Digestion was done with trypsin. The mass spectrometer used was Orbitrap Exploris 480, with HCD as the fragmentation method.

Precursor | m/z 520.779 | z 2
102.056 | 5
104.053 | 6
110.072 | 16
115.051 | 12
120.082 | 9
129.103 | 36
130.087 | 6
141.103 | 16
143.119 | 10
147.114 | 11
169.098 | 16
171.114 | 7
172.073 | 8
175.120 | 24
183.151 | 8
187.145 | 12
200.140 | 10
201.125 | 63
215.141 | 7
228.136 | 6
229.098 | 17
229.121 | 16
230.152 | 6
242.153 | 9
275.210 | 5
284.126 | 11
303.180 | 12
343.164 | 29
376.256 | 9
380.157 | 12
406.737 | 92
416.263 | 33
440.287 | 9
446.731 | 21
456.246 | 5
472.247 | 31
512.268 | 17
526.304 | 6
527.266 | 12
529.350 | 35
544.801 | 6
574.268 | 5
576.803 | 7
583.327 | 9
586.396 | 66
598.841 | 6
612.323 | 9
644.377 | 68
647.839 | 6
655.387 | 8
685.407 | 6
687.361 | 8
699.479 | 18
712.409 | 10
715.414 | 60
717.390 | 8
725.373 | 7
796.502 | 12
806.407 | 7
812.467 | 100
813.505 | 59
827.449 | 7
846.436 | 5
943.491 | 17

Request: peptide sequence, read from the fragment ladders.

The 2+ precursor at m/z 520.779 corresponds to a neutral mass of 1039.543 Da.

y ladder as read from the C-terminus, with water plus a proton (19.018) as the base:
y1 175.120: +156.102 = R
y2 303.180: +128.060 = Q
y3 416.263: +113.083 = L/I
y4 529.350: +113.087 = L/I
y5 644.377: +115.027 = D
y6 715.414: +71.037 = A
y7 812.467: +97.053 = P
Spacing between the final y ion and MH+: 228.08 = tentatively M + P, or N + N, order unknown

b series | from N-terminus | start H+ (1.007):
b 115.051: +114.044 = possibly N, or G + G
b 229.098: +114.047 = N

Reading, N- to C-terminus: <114.044>NPADLLQR (unresolved stretches are given as masses). Mass does not tell L from I, so L stands for either.

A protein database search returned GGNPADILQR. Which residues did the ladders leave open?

GG accounts for the 114.044 gap (calc. 114.043).
Its calculated mass is 1039.541 Da, and the precursor gives 1039.543.

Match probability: 99%
Peak identities:
175.120  y1+
303.180  y2+
416.263  y3+
529.350  y4+
644.377  y5+
715.414  y6+
812.467  y7+
406.737  y7++
115.051  b2+
229.098  b3+
380.157  b5-NH3+
512.268  prec-NH3++
141.103  int PA-CO
169.098  int PA
172.073  int GN
201.125  int DI-CO
229.121  int DI
242.153  int LQ
284.126  int PAD